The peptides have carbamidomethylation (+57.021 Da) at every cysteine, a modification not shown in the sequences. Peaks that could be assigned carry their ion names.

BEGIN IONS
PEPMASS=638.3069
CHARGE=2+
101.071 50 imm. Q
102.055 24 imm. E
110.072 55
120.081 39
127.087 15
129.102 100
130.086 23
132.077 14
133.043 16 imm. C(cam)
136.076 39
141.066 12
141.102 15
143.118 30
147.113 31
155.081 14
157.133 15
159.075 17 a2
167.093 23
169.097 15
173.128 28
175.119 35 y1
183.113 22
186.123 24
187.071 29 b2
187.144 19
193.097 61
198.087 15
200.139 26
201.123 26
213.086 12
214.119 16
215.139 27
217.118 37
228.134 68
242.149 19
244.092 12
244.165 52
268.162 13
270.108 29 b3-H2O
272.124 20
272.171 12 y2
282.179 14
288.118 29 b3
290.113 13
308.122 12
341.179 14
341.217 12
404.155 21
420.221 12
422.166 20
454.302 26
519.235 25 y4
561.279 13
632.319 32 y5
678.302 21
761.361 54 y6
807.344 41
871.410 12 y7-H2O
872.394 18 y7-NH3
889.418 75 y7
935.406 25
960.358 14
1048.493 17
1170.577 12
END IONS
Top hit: GETVQEICSPR 0.90
Modifications: only the fixed ones | Chemical formula: C51H86N16O20S | Intensity explained: 27% | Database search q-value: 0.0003 | Order taken from the database: G1-E2, C8-S9

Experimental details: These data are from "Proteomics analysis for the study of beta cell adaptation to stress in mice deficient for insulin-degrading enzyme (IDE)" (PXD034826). The sample analysed here came from Mus musculus. Sample conditions: strain: NOD; material: pancreatic islets. Enzyme: trypsin. Run on timsTOF. Peaks come from MaxQuant's processed lists, in which most multiply charged fragments are given as 1+.